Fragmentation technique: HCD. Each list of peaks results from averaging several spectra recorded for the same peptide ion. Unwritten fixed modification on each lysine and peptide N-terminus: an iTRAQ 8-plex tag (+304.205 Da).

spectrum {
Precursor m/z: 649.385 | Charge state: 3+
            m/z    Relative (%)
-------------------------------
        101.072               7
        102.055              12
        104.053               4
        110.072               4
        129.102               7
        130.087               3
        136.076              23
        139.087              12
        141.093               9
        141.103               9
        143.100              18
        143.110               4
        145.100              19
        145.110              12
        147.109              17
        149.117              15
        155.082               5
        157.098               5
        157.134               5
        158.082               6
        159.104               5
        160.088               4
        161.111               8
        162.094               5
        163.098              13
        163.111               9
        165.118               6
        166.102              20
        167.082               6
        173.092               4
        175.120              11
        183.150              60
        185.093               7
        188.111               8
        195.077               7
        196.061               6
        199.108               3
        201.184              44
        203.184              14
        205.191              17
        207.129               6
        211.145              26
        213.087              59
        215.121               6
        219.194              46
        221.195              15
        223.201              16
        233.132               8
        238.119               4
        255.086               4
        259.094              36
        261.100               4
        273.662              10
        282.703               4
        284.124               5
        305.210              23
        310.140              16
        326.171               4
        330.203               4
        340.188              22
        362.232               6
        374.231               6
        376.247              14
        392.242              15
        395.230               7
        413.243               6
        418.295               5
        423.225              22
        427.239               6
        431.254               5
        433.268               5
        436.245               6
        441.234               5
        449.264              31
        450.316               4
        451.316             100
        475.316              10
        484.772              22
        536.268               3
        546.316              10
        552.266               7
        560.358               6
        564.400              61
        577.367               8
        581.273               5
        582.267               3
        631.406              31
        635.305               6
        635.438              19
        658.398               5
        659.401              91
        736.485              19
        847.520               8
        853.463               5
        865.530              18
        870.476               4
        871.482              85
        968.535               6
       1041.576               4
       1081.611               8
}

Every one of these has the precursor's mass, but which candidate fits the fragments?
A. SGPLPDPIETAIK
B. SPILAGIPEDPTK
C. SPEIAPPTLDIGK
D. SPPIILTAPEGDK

Select A (SGPLPDPIETAIK). Matched b and y ions stand at 14 for A, 2 for B, 2 for C and 2 for D.

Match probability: 0.99
Peak annotations:
- 102.055: imm E
- 282.703: y2^2+
- 305.210: intact tag
- 310.140: int(PDP)
- 326.171: int(LPD)
- 340.188: int(PIE)
- 392.242: b1
- 423.225: int(PLPD)
- 431.254: b2-H2O
- 433.268: y5^2+
- 441.234: int(PIET)
- 449.264: b2
- 451.316: y1
- 546.316: b3
- 552.266: int(PDPIE)
- 564.400: y2
- 631.406: a4
- 635.438: y3
- 659.401: b4
- 736.485: y4
- 847.520: y5-H2O
- 853.463: b6-H2O
- 865.530: y5
- 871.482: b6
- 968.535: b7
- 1081.611: b8